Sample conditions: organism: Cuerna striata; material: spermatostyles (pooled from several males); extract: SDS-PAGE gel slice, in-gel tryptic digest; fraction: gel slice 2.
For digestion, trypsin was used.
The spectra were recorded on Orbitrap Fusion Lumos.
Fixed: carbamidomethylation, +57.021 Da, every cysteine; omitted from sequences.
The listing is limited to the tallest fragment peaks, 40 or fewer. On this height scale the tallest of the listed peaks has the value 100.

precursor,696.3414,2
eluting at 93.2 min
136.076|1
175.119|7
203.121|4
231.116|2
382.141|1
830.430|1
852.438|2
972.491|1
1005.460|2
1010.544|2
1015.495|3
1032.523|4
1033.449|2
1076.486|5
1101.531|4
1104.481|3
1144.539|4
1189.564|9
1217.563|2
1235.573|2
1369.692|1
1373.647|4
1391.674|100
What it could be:
1. MVEYNIFNAIR plus a sodium ion in place of a proton (+21.982 Da), site not determined [0.90]
Fragment assignments: 136.08 Y immonium; 175.12 y1; 203.12 a2; 231.12 b2; 382.14 b3; 1010.54 y8; 1033.45 b8; 1076.49 a9; 1104.48 b9; 1144.54 y9-NH3; 1189.56 a10; 1217.56 b10; 1391.67 prec